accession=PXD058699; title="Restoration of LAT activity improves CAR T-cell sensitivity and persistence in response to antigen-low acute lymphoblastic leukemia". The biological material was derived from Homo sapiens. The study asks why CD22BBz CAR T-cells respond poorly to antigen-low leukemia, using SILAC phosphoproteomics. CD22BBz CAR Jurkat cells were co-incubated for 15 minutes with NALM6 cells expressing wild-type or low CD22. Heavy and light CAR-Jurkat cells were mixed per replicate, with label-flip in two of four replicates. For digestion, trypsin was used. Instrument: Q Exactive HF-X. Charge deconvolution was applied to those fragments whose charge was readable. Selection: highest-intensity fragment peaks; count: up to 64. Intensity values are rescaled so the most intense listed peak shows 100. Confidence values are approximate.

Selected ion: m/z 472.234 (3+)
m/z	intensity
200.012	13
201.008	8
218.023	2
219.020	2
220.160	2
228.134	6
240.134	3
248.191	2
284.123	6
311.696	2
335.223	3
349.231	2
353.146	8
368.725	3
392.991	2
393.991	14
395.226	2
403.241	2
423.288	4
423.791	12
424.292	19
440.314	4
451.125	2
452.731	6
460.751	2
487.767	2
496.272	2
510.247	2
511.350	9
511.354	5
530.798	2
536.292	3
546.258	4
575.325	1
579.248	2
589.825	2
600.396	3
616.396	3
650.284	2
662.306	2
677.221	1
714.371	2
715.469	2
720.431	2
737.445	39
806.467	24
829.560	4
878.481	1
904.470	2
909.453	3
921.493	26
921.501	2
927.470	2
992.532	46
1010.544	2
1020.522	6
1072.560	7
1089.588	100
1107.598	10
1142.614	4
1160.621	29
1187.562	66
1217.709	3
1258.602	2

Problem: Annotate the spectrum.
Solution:
b3: 228.134
internal APA: 240.134
internal PAD: 284.123
y5-H2O(2+): 311.696
y3-NH3: 423.288
y3: 440.314
internal PADS[+79.9663]: 451.125
y7(2+): 452.731
y4: 511.350
internal PADS[+79.9663]PE: 677.221
y6: 737.445
y7-H3PO4: 806.467
y8-H3PO4: 921.493
y9-H3PO4: 992.532
y10-H3PO4: 1089.588
y11-H3PO4: 1160.621
y10: 1187.562
y11: 1258.602

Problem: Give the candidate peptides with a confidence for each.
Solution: {"GVAPADS[+79.9663]PEAPR[+6.0201]R[+6.0201]": 0.99}

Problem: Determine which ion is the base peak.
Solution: The peak at m/z 1089.588 belongs to y10-H3PO4, i.e. the last 10 residues (PADSPEAPRR), charge 1+ after loss of phosphoric acid.